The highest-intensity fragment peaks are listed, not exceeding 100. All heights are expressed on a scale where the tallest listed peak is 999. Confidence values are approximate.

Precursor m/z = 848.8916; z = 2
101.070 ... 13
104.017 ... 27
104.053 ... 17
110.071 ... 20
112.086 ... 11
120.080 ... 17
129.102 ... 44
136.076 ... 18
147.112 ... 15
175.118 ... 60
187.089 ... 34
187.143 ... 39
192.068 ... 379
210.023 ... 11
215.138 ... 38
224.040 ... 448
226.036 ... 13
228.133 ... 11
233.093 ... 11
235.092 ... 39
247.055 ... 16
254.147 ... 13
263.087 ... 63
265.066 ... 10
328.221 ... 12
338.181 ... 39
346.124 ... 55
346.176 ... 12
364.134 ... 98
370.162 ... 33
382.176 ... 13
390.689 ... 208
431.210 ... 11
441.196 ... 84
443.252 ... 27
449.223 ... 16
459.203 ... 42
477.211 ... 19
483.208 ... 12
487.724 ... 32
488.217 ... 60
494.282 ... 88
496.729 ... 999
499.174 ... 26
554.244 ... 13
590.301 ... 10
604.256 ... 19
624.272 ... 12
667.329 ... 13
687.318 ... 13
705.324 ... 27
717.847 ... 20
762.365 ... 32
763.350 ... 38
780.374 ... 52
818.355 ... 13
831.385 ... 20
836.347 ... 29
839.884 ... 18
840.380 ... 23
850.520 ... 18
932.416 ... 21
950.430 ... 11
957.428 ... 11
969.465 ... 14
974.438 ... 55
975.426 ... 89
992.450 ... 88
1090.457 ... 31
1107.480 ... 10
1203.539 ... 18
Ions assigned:
immonium M 104.053
immonium R-NH3 112.086
immonium Y 136.076
y1 175.118
internal TL-CO 187.143
internal TL 215.138
internal MT 233.093
a2 235.092
b2 263.087
internal TLL 328.221
y2 338.181
b3-H2O 346.124
internal MTL 346.176
b3 364.134
internal LDPD 441.196
b4-H2O 459.203
y8-H2O²⁺ 487.724
y8-NH3²⁺ 488.217
y3 494.282
y8²⁺ 496.729
internal PDNGD 499.174
y9²⁺ 554.244
b5 590.301
y11²⁺ 667.329
b6-H2O 687.318
b6 705.324
y12²⁺ 717.847
y6-H2O 762.365
y6-NH3 763.350
y6 780.374
prec-H2O²⁺ 839.884
prec-NH3²⁺ 840.380
y8-H2O 974.438
y8-NH3 975.426
y8 992.450
y9-NH3 1090.457
y9 1107.480
y10-NH3 1203.539
Top candidate: MMTLLDPDNGDRYR [almost certain]
Modified residues: none; Precursor error: -1.3 ppm; Share of listed intensity explained: 60%; Backbone bonds with an ion: 8 of 13; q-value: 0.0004; Observed mass: 1695.769 Da; Stretches of unproven order: P7-D8, N9-D11

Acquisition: Enzyme: trypsin. Which instrument? Q Exactive HF.